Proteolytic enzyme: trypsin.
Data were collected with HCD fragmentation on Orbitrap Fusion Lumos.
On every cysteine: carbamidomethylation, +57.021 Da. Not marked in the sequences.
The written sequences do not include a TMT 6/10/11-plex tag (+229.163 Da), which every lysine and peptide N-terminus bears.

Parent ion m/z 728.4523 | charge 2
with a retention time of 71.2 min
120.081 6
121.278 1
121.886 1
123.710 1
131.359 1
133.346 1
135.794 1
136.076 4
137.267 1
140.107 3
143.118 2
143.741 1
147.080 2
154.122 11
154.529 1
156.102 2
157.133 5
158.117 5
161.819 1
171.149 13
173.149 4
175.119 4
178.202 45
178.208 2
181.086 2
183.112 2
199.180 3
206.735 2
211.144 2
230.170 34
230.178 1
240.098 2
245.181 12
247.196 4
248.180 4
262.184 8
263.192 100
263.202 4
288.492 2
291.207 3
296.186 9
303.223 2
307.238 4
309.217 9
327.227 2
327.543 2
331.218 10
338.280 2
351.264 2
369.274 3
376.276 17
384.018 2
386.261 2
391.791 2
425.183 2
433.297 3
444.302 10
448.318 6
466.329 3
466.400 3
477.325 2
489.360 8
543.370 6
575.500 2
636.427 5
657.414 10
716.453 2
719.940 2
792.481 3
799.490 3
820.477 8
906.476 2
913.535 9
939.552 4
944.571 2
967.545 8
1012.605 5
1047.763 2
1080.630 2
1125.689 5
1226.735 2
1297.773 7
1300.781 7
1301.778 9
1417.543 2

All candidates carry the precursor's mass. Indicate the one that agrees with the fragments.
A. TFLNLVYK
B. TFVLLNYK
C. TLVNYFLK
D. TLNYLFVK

Candidate C. Matched b and y ion counts: 4 for A, 4 for B, 14 for C and 6 for D.

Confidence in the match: 0.99
Annotation: 120.081 [F immonium]; 136.076 [Y immonium]; 230.170 [cleaved tag]; 303.223 [a_1]; 331.218 [b_1]; 376.276 [y_1]; 425.183 [int(NYF)]; 444.302 [b_2]; 489.360 [y_2]; 543.370 [b_3]; 636.427 [y_3]; 657.414 [b_4]; 719.940 [prec-NH3 2+]; 792.481 [a_5]; 799.490 [y_4]; 820.477 [b_5]; 913.535 [y_5]; 939.552 [a_6]; 967.545 [b_6]; 1012.605 [y_6]; 1080.630 [b_7]; 1125.689 [y_7]